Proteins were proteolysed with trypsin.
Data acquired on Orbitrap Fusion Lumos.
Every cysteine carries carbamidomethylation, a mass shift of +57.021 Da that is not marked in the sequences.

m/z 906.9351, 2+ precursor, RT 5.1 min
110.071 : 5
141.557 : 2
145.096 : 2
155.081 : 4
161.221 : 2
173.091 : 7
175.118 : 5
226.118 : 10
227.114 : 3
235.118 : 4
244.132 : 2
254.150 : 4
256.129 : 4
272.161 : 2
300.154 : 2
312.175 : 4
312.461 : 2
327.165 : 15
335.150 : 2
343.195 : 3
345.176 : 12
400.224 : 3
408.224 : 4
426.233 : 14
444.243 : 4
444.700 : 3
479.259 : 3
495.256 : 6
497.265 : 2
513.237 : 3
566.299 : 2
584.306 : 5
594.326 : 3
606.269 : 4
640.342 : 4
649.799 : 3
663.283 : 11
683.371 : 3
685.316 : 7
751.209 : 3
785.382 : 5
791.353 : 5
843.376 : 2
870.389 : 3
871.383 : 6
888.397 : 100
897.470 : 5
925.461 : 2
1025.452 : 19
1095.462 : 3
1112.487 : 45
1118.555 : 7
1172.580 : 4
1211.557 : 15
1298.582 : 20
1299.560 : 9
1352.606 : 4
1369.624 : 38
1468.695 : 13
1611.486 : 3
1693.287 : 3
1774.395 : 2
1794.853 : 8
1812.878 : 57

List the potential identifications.
1. ATATVASVSHPQGPSSCR (firm)

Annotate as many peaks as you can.
H immonium = 110.071, a2 = 145.096, b2-H2O = 155.081, b2 = 173.091, y1 = 175.118, b3-H2O = 226.118, int(HP) = 235.118, b3 = 244.132, int(ATV-H2O) = 254.150, int(ATV) = 272.161, b4-H2O = 327.165, y2 = 335.150, int(ATVA) = 343.195, b4 = 345.176, b5-H2O = 426.233, b5 = 444.243, b6-H2O = 497.265, y9++ = 513.237, b7-H2O = 584.306, y5 = 606.269, y12++ = 649.799, y6 = 663.283, b8-H2O = 683.371, y13++ = 685.316, y15++ = 785.382, y7 = 791.353, y8-H2O = 870.389, y8-NH3 = 871.383, y8 = 888.397, b10 = 925.461, y9 = 1025.452, y10-NH3 = 1095.462, y10 = 1112.487, y11 = 1211.557, y12 = 1298.582, y13-NH3 = 1352.606, y13 = 1369.624, y14 = 1468.695

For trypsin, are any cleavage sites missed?
No.

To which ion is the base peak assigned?
At m/z 888.397: y8, corresponding to the last 8 residues (PQGPSSCR), charge 1+.

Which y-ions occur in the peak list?
y1, y2, y5, y6, y7, y8, y9, y10, y11, y12, y13, y14 and y15.

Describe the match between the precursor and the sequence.
m/z (calc) = 906.9365; error = -1.5 ppm.